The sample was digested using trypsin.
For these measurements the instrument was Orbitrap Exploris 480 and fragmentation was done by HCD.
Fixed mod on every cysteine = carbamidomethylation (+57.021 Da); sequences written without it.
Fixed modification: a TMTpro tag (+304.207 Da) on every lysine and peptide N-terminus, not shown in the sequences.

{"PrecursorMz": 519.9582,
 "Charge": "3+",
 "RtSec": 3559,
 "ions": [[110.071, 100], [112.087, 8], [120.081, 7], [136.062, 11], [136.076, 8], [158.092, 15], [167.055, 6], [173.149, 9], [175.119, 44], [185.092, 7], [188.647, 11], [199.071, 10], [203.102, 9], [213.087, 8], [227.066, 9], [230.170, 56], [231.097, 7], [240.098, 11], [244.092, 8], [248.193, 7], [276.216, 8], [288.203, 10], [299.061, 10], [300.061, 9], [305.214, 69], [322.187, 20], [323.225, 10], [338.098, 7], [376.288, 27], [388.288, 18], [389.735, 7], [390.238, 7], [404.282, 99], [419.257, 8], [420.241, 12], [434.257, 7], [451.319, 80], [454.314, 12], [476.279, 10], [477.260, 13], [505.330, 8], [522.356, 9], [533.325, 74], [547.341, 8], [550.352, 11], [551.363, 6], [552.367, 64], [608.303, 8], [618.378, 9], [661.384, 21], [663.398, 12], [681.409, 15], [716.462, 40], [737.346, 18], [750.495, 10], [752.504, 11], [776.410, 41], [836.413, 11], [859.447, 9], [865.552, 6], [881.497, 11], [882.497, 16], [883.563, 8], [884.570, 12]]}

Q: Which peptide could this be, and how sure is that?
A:
  VEQDTETK	near certain

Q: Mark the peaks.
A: [(305.214, "whole tag"), (376.288, "a1"), (404.282, "b1"), (451.319, "y1"), (505.330, "a2"), (533.325, "b2"), (552.367, "y2"), (661.384, "b3"), (663.398, "y3-18"), (681.409, "y3"), (776.410, "b4"), (859.447, "b5-18")]

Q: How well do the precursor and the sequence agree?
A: The computed m/z is 519.9587; the error is therefore -1.0 ppm.

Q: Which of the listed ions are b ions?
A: b1, b2, b3 and b4.